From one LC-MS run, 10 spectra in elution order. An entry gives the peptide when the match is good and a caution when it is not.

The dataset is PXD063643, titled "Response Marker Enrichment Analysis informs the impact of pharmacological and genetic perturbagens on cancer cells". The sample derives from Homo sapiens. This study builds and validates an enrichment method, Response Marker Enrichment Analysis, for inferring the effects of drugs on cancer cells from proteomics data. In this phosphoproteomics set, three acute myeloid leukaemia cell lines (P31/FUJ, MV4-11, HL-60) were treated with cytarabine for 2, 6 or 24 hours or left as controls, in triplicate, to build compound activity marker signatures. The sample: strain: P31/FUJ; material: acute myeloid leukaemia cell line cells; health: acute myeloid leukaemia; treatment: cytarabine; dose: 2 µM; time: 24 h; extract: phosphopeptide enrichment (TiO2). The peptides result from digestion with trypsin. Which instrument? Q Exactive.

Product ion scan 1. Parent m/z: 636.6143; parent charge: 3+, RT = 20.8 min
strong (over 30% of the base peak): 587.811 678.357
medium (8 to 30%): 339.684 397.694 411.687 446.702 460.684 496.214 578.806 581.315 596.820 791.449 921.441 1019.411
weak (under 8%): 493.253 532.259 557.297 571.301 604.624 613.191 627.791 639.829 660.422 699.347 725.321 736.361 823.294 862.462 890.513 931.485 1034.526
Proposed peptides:
#1 ANSKS[+79.9663]EGS[+79.9663]PVLPHEPAK: 0.40
#2 ANS[+79.9663]KSEGS[+79.9663]PVLPHEPAK: 0.40
#3 ANS[+79.9663]KS[+79.9663]EGSPVLPHEPAK: 0.10
Fragment assignments for the first candidate: 339.68 is y6²⁺, 460.68 is b9-H3PO4²⁺, 557.30 is y11-H3PO4²⁺, 581.32 is y5, 678.36 is y6, 791.45 is y7, 823.29 is b8-H3PO4, 890.51 is y8, 1019.41 is b10-H3PO4

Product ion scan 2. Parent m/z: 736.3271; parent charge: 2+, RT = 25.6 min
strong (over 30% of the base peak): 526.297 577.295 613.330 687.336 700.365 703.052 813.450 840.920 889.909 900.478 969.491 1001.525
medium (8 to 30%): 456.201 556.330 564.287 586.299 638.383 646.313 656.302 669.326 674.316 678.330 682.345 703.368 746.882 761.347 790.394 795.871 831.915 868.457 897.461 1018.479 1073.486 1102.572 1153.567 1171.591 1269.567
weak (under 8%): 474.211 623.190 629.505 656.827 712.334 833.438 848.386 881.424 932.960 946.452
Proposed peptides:
#1 AMS[+79.9663]TTSISSPQPGK: 0.95
Fragment assignments: 526.30 is y5, 586.30 is y12-H3PO4²⁺, 613.33 is y6, 674.32 is b7-H3PO4, 682.35 is y7-H2O, 687.34 is precursor-H3PO4²⁺, 700.37 is y7, 761.35 is b8-H3PO4, 813.45 is y8, 848.39 is b9-H3PO4, 900.48 is y9, 1001.53 is y10, 1073.49 is b11-H3PO4, 1102.57 is y11, 1171.59 is y12-H3PO4, 1269.57 is y12

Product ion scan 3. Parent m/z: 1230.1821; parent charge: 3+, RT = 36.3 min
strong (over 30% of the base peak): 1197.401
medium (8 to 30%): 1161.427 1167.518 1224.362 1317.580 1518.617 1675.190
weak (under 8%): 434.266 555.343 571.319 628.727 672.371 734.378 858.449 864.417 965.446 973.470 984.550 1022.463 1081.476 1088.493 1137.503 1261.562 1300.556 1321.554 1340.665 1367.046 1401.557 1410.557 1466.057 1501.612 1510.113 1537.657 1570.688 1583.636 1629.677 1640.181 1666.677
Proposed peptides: unassigned

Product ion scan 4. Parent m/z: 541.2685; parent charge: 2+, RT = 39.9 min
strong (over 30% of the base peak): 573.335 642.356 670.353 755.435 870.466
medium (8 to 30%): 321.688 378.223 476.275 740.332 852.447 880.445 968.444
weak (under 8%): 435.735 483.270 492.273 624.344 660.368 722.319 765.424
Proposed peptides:
#1 IDIS[+79.9663]PSTLR: 0.98
Fragment assignments: 321.69 is y6-H3PO4²⁺, 378.22 is y7-H3PO4²⁺, 435.74 is y8-H3PO4²⁺, 476.28 is y4, 492.27 is precursor-H3PO4²⁺, 573.34 is y5, 642.36 is y6-H3PO4, 722.32 is y6-H2O, 740.33 is y6, 755.44 is y7-H3PO4, 870.47 is y8-H3PO4, 968.44 is y8

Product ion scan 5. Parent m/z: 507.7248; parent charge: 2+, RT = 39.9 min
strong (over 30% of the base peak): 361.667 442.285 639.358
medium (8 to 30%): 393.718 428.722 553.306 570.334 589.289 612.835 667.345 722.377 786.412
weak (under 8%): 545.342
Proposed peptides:
#1 MNGS[+79.9663]EIKR: 0.60
#2 none of these: 0.40
Fragment assignments: 545.34 is y4

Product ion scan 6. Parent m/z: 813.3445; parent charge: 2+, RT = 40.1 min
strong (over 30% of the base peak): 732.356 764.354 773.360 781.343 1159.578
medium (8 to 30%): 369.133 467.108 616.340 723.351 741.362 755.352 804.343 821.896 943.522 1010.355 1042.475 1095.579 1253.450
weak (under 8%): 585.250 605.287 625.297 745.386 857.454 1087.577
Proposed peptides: no peptide assigned

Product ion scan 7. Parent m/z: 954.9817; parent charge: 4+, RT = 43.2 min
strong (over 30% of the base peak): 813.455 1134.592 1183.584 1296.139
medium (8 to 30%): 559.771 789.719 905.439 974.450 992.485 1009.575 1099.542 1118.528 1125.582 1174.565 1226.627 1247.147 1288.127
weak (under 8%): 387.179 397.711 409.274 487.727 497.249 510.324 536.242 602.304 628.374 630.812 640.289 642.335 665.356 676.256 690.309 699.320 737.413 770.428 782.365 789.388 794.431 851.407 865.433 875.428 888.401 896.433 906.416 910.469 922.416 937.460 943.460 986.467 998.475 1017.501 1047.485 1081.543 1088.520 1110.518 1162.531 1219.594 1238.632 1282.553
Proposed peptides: unassigned

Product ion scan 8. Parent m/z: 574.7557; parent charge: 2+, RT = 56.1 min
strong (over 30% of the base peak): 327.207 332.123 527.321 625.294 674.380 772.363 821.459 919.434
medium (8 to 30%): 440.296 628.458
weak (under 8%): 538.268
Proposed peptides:
#1 DNFFSLT[+79.9663]PK: 0.99
Fragment assignments: 327.21 is y3-H3PO4, 527.32 is y5-H3PO4, 538.27 is y4, 625.29 is y5, 674.38 is y6-H3PO4, 772.36 is y6, 821.46 is y7-H3PO4, 919.43 is y7

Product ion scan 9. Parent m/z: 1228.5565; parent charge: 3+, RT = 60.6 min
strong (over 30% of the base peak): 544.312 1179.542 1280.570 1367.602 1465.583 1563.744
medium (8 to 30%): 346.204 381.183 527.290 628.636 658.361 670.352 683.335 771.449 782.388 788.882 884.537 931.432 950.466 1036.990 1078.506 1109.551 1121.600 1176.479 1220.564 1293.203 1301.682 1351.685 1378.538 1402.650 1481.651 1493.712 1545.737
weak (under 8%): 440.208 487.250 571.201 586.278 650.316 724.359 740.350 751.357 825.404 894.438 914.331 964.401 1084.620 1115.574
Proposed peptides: unknown

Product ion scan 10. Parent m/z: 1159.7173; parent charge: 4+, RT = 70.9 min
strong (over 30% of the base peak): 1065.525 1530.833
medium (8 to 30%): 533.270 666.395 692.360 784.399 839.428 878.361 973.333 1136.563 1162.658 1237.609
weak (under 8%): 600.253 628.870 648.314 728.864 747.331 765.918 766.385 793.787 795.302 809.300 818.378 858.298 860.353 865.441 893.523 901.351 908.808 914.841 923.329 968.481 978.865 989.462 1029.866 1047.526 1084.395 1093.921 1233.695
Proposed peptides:
#1 DDPPTHSQPDS[+79.9663]DDEAEEIQWS[+79.9663]DDENTATLTAPEFPEFATK: 0.40
#2 DDPPTHSQPDS[+79.9663]DDEAEEIQWSDDENT[+79.9663]ATLTAPEFPEFATK: 0.25
#3 DDPPTHSQPDS[+79.9663]DDEAEEIQWSDDENTAT[+79.9663]LTAPEFPEFATK: 0.15
#4 none of these: 0.20
Fragment assignments for the first candidate: 533.27 is y9²⁺, 648.31 is int. PPTHSQ, 692.36 is y6, 747.33 is int. PEFPEF, 795.30 is b15-H3PO4²⁺, 839.43 is y7, 860.35 is b8-H2O, 878.36 is b8, 908.81 is b16²⁺, 968.48 is y8, 973.33 is b17²⁺, 1029.87 is b18²⁺, 1047.53 is y9-H2O, 1065.53 is y9, 1136.56 is y10, 1237.61 is y11